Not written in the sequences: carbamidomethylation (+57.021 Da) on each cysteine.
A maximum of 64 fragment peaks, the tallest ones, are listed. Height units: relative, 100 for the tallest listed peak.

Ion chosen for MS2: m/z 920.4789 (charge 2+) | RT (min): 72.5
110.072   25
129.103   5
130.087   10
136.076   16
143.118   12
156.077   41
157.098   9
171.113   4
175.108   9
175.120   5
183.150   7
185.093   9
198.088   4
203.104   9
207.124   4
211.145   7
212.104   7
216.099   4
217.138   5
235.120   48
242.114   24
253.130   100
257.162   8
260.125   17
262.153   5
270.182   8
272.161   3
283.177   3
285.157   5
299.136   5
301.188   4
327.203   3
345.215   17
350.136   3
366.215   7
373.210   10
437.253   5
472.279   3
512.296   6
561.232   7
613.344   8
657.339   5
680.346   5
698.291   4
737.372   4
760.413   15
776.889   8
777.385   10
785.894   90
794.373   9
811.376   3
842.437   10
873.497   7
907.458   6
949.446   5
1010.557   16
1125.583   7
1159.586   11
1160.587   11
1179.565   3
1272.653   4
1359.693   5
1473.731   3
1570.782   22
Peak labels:
imm. H 110.072
a2+ 129.103
b2+ 157.098
y1+ 175.120
y2+ 262.153
b3+ 270.182
int(PNS) 299.136
int(SFD) 350.136
y4+ 512.296
int(PNSFD) 561.232
y5+ 613.344
y11++ 680.346
int(PNSFDH) 698.291
y12++ 737.372
y6+ 760.413
y13-H2O++ 776.889
y13-NH3++ 777.385
y13++ 785.894
y14++ 842.437
y7+ 873.497
y8+ 1010.557
y9+ 1125.583
y10+ 1272.653
y11+ 1359.693
y12+ 1473.731
y13+ 1570.782
Match: GVIPNSFDHIFTHISR
How sure: confident, 99%
PTMs: none
Monoisotopic mass: 1838.9428 Da
Error: +0.3 ppm
Intensity explained: 39%
Protein match: Kinesin-like protein KIF3B (KIF3B, O15066)
Protein's organism: Homo sapiens

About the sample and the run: The material is from Homo sapiens. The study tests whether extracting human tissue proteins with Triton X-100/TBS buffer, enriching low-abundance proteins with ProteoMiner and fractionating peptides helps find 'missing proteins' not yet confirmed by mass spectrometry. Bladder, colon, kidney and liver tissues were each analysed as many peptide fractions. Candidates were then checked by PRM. Experimental condition: material: kidney tissue; method: LC-MS/MS, Q Exactive HF. The digest was prepared with trypsin. Peptides were fragmented with HCD.